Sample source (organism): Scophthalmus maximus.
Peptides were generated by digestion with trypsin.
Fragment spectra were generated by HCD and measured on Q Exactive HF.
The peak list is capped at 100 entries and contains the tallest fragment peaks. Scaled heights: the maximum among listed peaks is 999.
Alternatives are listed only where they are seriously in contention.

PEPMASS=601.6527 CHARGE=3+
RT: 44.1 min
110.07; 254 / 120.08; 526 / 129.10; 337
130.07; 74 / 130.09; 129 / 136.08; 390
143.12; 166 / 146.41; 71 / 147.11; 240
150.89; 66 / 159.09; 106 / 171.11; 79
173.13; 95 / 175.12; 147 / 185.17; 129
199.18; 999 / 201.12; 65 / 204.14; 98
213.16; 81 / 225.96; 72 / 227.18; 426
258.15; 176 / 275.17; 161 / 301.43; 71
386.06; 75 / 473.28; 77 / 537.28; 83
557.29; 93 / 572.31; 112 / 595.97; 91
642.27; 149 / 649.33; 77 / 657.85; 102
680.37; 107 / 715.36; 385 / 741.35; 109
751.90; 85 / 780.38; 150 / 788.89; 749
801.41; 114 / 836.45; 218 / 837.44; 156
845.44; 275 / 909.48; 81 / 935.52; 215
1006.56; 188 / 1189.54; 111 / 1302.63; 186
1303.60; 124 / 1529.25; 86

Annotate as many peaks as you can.
110.07 is imm H, 120.08 is imm F, 129.10 is y1-H2O, 130.09 is y1-NH3, 136.08 is imm Y, 143.12 is int AV-CO, 147.11 is y1, 171.11 is int AV, 199.18 is a2, 227.18 is b2, 258.15 is y2-NH3, 275.17 is y2, 572.31 is y10++, 649.33 is y12-NH3++, 657.85 is y12++, 680.37 is y5, 715.36 is y13++, 788.89 is y14++, 836.45 is y7, 845.44 is y15++, 935.52 is y8, 1006.56 is y9

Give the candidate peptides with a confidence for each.
ILFDGNHAVGVEYIQK
P(correct): 99%
Alternative assignments: n/a